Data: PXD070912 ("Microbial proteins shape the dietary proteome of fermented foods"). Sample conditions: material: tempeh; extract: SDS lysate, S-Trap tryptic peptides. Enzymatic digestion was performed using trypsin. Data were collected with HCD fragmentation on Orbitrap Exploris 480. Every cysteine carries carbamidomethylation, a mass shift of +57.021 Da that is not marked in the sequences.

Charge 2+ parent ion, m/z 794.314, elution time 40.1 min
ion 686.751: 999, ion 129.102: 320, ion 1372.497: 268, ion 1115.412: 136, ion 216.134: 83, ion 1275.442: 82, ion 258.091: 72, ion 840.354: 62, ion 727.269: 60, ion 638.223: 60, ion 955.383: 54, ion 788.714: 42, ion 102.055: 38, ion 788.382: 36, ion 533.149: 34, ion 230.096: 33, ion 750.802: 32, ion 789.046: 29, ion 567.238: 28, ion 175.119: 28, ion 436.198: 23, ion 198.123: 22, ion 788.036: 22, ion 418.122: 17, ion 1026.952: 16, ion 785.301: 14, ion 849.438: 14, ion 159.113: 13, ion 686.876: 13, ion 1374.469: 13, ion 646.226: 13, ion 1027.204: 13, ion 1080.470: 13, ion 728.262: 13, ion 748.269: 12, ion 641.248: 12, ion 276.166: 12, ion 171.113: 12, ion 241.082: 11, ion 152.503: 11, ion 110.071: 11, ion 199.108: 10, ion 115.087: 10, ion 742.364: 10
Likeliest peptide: SKPCCDLCMCTR - 99%
Elemental formula: C59H102N20O21S5; Calculated monoisotopic mass: 1586.6132 Da; Bond coverage: 11 of 11; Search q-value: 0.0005; Precursor neutral mass: 1586.613 Da; Cleavage: one end was not made by the enzyme
Annotation:
y10^2	686.751
y10	1372.497
y8	1115.412
b2	216.134
y9	1275.442
int PC	258.091
y6	840.354
y5	727.269
y9^2	638.223
y7	955.383
int PCCD	533.149
int PC-CO	230.096
y11^2	750.802
y4	567.238
y1	175.119
y3	436.198
b2-H2O	198.123
int PCC	418.122
b6	748.269
y2	276.166
b2-NH3	199.108